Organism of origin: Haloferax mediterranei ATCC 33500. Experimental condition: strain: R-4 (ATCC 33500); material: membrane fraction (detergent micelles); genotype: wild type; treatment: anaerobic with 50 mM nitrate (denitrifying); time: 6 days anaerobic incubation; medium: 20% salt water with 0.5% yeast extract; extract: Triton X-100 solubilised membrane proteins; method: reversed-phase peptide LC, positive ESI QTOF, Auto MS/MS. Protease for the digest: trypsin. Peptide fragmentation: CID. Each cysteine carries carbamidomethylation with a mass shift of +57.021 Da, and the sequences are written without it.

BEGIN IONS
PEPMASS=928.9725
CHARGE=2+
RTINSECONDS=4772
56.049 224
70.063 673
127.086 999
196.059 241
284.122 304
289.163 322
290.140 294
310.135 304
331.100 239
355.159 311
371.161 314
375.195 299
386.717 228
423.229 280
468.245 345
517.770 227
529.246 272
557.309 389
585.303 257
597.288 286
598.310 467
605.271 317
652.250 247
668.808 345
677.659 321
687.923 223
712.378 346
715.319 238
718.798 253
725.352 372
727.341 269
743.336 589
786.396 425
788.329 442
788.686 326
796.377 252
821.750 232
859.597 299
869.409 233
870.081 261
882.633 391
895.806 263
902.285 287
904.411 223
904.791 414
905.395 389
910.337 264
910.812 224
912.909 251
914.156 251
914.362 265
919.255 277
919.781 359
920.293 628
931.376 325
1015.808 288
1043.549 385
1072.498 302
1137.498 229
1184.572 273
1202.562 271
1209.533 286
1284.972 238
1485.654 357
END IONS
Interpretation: EGVSLEQAGEIAQAVEAR (60%)
Neutral mass: 1855.930 Da
Fragment assignments: 355.159 (b4-H2O), 375.195 (y3), 468.245 (b5-H2O), 597.288 (b6-H2O), 725.352 (b7-H2O), 786.396 (y15^2), 796.377 (b8-H2O), 1043.549 (y10), 1184.572 (b12)